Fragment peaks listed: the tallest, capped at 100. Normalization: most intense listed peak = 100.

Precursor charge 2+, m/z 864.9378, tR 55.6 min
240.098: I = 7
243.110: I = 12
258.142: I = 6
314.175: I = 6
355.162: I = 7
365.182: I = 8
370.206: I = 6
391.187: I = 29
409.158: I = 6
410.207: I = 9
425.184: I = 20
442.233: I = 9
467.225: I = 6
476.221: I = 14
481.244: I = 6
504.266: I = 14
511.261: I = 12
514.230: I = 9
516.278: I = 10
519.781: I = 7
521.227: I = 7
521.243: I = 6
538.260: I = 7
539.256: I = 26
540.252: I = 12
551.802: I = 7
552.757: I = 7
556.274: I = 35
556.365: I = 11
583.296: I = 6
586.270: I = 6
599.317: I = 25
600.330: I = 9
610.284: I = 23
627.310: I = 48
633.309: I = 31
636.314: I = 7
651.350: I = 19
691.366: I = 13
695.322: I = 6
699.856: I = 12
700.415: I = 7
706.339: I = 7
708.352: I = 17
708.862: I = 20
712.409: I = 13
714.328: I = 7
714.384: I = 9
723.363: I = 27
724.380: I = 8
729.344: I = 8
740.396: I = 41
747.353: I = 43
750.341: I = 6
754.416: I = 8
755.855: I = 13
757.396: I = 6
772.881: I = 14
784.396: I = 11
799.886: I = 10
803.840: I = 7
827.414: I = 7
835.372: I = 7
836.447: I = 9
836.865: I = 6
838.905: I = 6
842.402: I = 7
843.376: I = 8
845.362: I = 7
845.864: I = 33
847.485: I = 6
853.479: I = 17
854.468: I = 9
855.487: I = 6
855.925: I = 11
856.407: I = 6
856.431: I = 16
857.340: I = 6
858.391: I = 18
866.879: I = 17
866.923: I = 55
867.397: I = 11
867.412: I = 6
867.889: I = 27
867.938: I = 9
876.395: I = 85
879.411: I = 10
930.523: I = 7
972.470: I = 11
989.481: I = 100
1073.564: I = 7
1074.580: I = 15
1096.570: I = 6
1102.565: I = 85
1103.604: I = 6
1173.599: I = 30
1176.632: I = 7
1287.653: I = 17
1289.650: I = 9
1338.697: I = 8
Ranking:
  ALEQNALLENELDEK: very high, 99%
Mods: none
Molecular formula: C73H121N19O29
Precursor mass error: +1.9 ppm
Measured neutral mass: 1727.861 Da
Order taken from the database: A1-L2, D13-K15
Interpreted peaks:
- 243.11: internal QN
- 258.14: y2-H2O
- 314.18: b3
- 391.19: y3
- 442.23: b4
- 504.27: y4
- 538.26: b5-H2O
- 539.26: b5-NH3
- 556.27: b5
- 599.32: a6
- 610.28: b6-NH3
- 627.31: b6
- 633.31: y5
- 708.35: y12 2+
- 723.36: b7-NH3
- 729.34: y6-H2O
- 740.40: b7
- 747.35: y6
- 772.88: y13 2+
- 836.45: b8-NH3
- 853.48: b8
- 855.93: precursor-H2O 2+
- 856.43: precursor-NH3 2+
- 858.39: y7-H2O
- 876.40: y7
- 972.47: y8-NH3
- 989.48: y8
- 1096.57: b10
- 1102.57: y9
- 1173.60: y10
- 1287.65: y11
- 1338.70: b12

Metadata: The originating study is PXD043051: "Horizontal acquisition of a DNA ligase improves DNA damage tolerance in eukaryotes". Species of origin: Adineta vaga. The sample: material: whole animal soluble protein extract. The proteins underwent trypsin digestion. Mass spectrometer: timsTOF Pro.